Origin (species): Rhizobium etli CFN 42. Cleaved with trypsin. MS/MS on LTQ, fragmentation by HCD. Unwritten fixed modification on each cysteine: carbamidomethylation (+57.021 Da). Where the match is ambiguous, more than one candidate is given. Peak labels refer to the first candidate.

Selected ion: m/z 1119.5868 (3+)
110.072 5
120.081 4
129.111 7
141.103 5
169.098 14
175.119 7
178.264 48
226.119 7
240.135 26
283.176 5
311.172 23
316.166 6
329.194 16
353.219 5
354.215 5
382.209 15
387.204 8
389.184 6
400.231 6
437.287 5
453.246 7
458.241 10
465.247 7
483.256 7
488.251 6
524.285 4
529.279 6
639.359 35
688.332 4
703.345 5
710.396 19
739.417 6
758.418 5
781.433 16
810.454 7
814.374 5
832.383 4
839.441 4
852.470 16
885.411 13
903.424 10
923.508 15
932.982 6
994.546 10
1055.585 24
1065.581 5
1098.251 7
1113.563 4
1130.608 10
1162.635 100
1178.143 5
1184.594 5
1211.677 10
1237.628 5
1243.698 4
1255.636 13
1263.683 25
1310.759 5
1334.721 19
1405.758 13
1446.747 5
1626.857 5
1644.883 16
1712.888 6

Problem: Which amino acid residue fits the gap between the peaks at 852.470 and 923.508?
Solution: The residue mass of alanine (A) is 71.037, which matches the gap of 71.038.

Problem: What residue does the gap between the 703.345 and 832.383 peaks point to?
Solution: The spacing comes out at 129.038. That corresponds to glutamine (Q) with deamidation, residue mass 129.043.

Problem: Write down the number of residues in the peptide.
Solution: 38 residues.

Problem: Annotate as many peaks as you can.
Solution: [(175.119, "y1+ +R"), (329.194, "y3+ +PG"), (400.231, "y4+ +A"), (639.359, "y7+ +PAA"), (710.396, "y8+ +A"), (781.433, "y9+ +A"), (852.470, "y10+ +A"), (923.508, "y11+ +A"), (994.546, "y12+ +A"), (1065.581, "y13+ +A"), (1162.635, "y14+ +P"), (1263.683, "y15+ +T"), (1334.721, "y16+ +A"), (1405.758, "y17+ +A"), (1644.883, "y20+ +PAA"), (703.345, "b7+"), (832.383, "b8+ +Q[Deamidated]"), (903.424, "b9+ +A"), (1113.563, "b11+ +PI"), (1184.594, "b12+ +A"), (1255.636, "b13+ +A"), (814.374, "b8-H2O+"), (885.411, "b9-H2O+"), (1237.628, "b13-H2O+"), (141.103, "internal-AP-CO"), (169.098, "internal-AP"), (226.119, "internal-PQ"), (240.135, "internal-AAP"), (311.172, "internal-AAPA"), (316.166, "internal-PAF"), (353.219, "internal-APIA"), (382.209, "internal-PAAAA"), (387.204, "internal-APAF"), (389.184, "internal-PQY"), (453.246, "internal-PAAAAA"), (458.241, "internal-PAFAA"), (465.247, "internal-PAAAPG"), (483.256, "internal-PAAAAT"), (488.251, "internal-PQYV"), (688.332, "internal-PQYVQ[Deamidated]A"), (120.081, "immonium F")]

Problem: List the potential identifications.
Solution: {"GGTPQYVQ[Deamidated]APIAAPAFAAPAAAATPAAAAAAPAAAPGR": "highly likely"}

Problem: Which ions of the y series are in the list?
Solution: y1, y3, y4, y7, y8, y9, y10, y11, y12, y13, y14, y15, y16, y17 and y20.